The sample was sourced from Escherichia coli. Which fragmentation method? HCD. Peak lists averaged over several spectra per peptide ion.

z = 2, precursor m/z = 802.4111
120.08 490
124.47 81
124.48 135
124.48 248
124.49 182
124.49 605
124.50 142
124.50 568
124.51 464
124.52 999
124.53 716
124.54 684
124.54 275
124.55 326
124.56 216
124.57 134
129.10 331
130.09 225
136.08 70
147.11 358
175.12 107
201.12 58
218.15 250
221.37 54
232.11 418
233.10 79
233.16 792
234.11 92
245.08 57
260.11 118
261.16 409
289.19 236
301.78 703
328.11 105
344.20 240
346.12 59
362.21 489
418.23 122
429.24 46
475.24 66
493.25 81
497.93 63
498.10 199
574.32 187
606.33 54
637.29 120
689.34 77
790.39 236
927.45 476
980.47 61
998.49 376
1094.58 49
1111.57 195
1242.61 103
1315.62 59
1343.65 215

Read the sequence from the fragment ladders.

From precursor m/z 802.4111 and charge 2+, the neutral mass comes to 1602.808 Da.

y-ion series, C-terminus onward, starting at 19.018 (water plus a proton):
y1 147.11: +128.09 = K
y2 218.15: +71.04 = A
y3 289.19: +71.04 = A
y4 418.23: +129.04 = E
y 574.32: +156.09 = a gap consistent with R, or G + V
y 689.34: +115.02 = D
y 790.39: +101.05 = T
y 927.45: +137.06 = H
y 998.49: +71.04 = A
y 1111.57: +113.08 = L/I
y 1242.61: +131.04 = M
y 1343.65: +101.04 = T
Step from the last y ion to MH+: 260.16 = a gap consistent with F + L/I

For the b series, read from the N-terminus and start from a proton (1.007):
b2 261.16: +260.15 = a gap consistent with F + L/I
b3 362.21: +101.05 = T
b4 493.25: +131.04 = M
b5 606.33: +113.08 = L/I
b 1315.62: +709.29 = an unassigned stretch
Last b ion to whole peptide (MH+, less water): 270.18 = an unassigned stretch

What the steps support is {260.15}TMLAHTD{156.09}EAAK; they leave the rest open. I and L are not distinguished.

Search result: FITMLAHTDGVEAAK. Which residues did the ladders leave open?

The gap of 260.15 is FI, calculated 260.152.
The gap of 156.09 is GV, calculated 156.090.
Peptide mass: 1602.808 Da (calculated).

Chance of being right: 99%
Annotation: 233.16 (a2) | 120.08 (imm(F)) | 362.21 (b3) | 927.45 (y9) | 261.16 (b2) | 998.49 (y10) | 147.11 (y1) | 129.10 (y1-H2O) | 218.15 (y2) | 344.20 (b3-H2O) | 790.39 (y8) | 289.19 (y3) | 130.09 (y1-NH3) | 1343.65 (y13) | 1111.57 (y11) | 574.32 (y6) | 418.23 (y4) | 1242.61 (y12) | 493.25 (b4) | 233.10 (int(TM)) | 689.34 (y7) | 475.24 (b4-H2O) | 980.47 (y10-H2O) | 1315.62 (b12) | 201.12 (y2-NH3) | 606.33 (b5)